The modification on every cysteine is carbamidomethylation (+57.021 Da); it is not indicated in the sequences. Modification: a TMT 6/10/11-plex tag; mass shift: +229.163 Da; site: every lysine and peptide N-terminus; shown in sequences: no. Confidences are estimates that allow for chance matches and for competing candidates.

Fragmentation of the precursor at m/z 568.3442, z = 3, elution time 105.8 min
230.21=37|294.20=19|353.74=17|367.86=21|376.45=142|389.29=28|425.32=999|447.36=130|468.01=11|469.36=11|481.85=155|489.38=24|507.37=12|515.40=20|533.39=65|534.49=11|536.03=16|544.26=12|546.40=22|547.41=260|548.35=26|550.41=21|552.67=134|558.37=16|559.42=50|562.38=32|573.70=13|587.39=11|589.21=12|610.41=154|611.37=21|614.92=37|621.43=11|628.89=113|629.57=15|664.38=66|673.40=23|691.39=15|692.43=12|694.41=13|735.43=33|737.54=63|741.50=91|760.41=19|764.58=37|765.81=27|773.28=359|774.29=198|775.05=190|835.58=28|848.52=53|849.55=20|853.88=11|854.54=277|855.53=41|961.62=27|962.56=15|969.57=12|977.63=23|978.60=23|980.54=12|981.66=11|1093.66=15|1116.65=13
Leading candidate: KFDLMYAK 0.99
Mods: only the fixed ones; Chemical formula: C72[13C]12H134N13[15N]3O18S; Calculated mass: 1702.0096 Da; Backbone bonds with an ion: 7 of 7; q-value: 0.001; Observed mass: 1702.011 Da; Order taken from the database: none
Peak assignments:
* 425.32 = b3++
* 854.54 = y5+
* 547.41 = b5++
* 481.85 = b4++
* 610.41 = y3+
* 376.45 = y1+
* 447.36 = y2+
* 628.89 = b6++
* 741.50 = y4+
* 664.38 = b7++
* 855.53 = y5+ 13C
* 611.37 = y3+ 13C
* 367.86 = b2++
* 1093.66 = b5+
* 1116.65 = y7+
* 969.57 = y6+

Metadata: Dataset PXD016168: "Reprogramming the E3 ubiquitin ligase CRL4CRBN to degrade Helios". The specimen is from Homo sapiens. Experimental condition: run type: fraction series; strain: Jurkat; material: cells; health: T-cell acute lymphoblastic leukemia cell line; time: 4 hours; tmt channels: vehicle (DMSO) x3, ALV1 1 µM, ALV2 1 µM; fraction: 9. The digestion used trypsin. Fragmentation was carried out by CID, with Orbitrap Fusion Lumos as the instrument. MS2 resolution: low (0.5 m/z tolerance).